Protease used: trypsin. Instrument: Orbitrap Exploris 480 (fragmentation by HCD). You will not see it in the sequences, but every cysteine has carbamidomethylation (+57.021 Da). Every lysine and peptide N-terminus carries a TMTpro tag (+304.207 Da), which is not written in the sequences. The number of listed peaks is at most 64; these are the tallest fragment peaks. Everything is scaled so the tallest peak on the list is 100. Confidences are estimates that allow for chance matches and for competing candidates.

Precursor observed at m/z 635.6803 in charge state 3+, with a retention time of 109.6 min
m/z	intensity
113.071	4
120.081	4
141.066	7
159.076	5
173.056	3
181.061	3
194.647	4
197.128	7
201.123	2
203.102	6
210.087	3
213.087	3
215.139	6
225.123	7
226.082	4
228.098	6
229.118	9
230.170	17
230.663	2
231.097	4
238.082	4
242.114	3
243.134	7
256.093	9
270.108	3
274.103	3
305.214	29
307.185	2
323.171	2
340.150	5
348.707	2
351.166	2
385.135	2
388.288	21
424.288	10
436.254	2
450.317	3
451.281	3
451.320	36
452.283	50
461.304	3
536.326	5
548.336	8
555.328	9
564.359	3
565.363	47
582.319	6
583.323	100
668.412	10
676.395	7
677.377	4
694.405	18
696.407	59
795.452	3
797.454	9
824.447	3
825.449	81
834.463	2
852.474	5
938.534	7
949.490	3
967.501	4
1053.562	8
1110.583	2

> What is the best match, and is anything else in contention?
FMIELDGTENK [firm]

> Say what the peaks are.
120.081 -> imm(F), 141.066 -> internal-GT-18, 159.076 -> internal-GT, 173.056 -> internal-DG, 201.123 -> internal-LD-28, 203.102 -> internal-TE-28, 213.087 -> internal-TE-18, 215.139 -> internal-IE-28, 225.123 -> internal-IE-18, 229.118 -> internal-LD, 231.097 -> internal-TE, 243.134 -> internal-IE, 256.093 -> internal-DGT-18, 274.103 -> internal-DGT, 305.214 -> cleaved tag, 424.288 -> a1, 451.320 -> y1, 452.283 -> b1, 548.336 -> y2-17, 555.328 -> a2, 565.363 -> y2, 583.323 -> b2, 668.412 -> a3, 676.395 -> y3-18, 677.377 -> y3-17, 694.405 -> y3, 696.407 -> b3, 795.452 -> y4, 797.454 -> a4, 825.449 -> b4, 834.463 -> y5-18, 852.474 -> y5, 938.534 -> b5, 949.490 -> y6-18, 967.501 -> y6, 1053.562 -> b6, 1110.583 -> b7

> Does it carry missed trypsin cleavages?
No missed sites.

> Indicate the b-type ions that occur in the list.
b1, b2, b3, b4, b5, b6 and b7.

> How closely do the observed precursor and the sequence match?
That is an error of -1.0 ppm, since the calculated m/z is 635.6810.